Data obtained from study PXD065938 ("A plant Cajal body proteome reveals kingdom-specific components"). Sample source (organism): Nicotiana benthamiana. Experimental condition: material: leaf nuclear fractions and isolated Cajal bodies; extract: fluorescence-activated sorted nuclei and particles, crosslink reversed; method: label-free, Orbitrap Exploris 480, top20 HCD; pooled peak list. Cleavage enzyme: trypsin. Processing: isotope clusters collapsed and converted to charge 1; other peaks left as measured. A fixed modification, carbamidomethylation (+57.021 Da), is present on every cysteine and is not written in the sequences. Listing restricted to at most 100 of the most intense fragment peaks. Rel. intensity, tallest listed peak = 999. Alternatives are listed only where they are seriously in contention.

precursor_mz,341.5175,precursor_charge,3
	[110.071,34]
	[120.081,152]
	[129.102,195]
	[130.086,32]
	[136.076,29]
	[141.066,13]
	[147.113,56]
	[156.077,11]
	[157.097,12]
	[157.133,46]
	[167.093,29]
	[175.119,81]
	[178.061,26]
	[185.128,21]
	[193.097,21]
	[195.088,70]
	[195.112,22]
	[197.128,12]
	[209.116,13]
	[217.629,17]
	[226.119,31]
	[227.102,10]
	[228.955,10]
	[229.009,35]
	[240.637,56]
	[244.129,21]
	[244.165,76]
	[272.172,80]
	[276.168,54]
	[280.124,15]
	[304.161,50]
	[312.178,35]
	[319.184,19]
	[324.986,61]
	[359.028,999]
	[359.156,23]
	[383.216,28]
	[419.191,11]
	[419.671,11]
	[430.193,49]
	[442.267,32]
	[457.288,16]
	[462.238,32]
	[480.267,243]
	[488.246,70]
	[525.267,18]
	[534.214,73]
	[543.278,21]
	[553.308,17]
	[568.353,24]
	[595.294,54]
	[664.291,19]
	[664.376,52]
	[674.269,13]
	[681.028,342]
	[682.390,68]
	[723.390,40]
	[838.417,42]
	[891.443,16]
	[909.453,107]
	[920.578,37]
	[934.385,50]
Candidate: LADKDPAHR [high]
Precursor error: +0.2 ppm | Cleavages seen: 8 of 8 | Observed mass: 1021.531 Da | Order taken from the database: none
Ion assignments:
110.071	immonium H
157.133	a2
175.119	y1
185.128	b2
240.637	y4^2+
312.178	y2
359.156	int DKD
383.216	y3
430.193	int ADKD
480.267	y4
525.267	b5-H2O
543.278	b5
595.294	y5
723.390	y6
838.417	y7
891.443	y8-H2O
909.453	y8